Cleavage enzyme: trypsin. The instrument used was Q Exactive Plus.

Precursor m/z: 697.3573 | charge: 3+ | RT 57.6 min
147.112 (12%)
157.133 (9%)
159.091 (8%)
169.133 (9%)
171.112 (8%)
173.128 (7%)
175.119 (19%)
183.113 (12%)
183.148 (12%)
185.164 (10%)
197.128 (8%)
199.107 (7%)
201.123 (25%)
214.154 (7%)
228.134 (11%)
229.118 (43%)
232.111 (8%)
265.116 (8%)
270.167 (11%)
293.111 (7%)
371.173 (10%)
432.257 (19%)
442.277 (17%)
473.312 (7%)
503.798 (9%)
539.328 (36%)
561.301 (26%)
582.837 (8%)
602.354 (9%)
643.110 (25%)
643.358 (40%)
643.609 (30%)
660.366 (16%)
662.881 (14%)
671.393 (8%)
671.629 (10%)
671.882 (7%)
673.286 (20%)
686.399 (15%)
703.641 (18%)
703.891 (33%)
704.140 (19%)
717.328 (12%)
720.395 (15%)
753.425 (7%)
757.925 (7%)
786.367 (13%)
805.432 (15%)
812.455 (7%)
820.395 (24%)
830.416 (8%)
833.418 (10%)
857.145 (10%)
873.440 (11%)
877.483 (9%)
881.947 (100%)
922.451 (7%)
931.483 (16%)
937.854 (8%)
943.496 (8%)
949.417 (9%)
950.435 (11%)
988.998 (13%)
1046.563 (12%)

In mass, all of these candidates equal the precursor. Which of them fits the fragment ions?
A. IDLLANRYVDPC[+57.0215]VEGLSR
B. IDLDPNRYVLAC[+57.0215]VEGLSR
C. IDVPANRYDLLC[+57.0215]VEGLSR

(C)
Matching b and y ions: 8 for A, 8 for B and 11 for C.

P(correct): 0.90
Fragment ions: {"y15(2+)": 881.947, "b2": 229.118, "y5": 561.301, "a2": 201.123, "y7": 820.395, "y1": 175.119, "y4": 432.257, "y16(2+)": 931.483, "y6": 660.366, "y17(2+)": 988.998, "internal PANRYD": 717.328, "y9": 1046.563, "y15-NH3(2+)": 873.440, "y14(2+)": 833.418}